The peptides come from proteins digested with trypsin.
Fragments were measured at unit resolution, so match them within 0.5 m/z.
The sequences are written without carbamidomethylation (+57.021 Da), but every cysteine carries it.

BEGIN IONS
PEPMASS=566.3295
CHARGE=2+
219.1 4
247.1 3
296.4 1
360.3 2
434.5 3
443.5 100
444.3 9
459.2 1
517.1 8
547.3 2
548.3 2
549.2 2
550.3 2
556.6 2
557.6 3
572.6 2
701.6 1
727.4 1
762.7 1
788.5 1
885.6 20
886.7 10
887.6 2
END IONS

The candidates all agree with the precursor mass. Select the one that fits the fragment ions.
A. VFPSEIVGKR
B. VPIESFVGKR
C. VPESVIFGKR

A, namely VFPSEIVGKR. A count of matched b and y ions gives 9 for A, 3 for B and 2 for C.

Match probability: 99%
Ion assignments:
y3+: 360.3
y5+: 572.6
y8+: 885.6
y8++: 443.5
y9++: 517.1
b2+: 247.1
y8-H2O++: 434.5
a2+: 219.1
parent-H2O++: 557.6
y8+ isotope: 886.7